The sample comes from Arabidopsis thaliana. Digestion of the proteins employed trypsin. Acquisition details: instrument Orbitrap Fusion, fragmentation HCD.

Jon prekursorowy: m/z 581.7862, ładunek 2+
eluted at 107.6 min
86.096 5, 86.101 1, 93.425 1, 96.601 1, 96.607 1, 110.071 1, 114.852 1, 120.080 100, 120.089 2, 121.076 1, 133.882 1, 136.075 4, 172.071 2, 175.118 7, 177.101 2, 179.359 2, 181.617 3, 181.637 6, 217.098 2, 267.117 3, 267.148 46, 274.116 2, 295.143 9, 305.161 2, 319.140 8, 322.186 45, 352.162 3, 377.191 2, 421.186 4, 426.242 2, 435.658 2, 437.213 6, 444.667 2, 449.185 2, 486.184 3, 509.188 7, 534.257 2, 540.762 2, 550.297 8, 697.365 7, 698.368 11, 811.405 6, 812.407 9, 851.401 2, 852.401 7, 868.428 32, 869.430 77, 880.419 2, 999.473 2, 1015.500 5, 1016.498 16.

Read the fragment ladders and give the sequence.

Precursor m/z = 581.7862, charge = 2+, neutral mass = 1161.558 Da.

The y series is read from the C-terminus and starts from water plus a proton (19.018):
y1 175.118: +156.100 = R
y2 322.186: +147.068 = F
y3 437.213: +115.027 = D
y4 550.297: +113.084 = L/I
y5 697.365: +147.068 = F
y6 811.405: +114.040 = N
y7 868.428: +57.023 = G
y8 1015.500: +147.072 = F
Intact peptide (MH+) less the final y ion: 147.07 = F

We read the b series from the N-terminus, starting from a proton (1.007):
b2 295.143: +294.136 = perhaps F + F
b3 352.162: +57.019 = G

The peptide FFGNFLDFR is the match, with a theoretical mass of 1161.561 Da. The mass differences alone cannot distinguish L from I.

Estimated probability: 0.99
Matched peaks:
imm. L/I: 86.10
imm. F: 120.08
internal GN: 172.07
y1: 175.12
a2: 267.15
b2: 295.14
y2-NH3: 305.16
internal FGN: 319.14
y2: 322.19
b3: 352.16
y3: 437.21
b4-NH3: 449.19
y4: 550.30
y5: 697.37
y6: 811.41
y7-NH3: 851.40
y7: 868.43
y8: 1015.50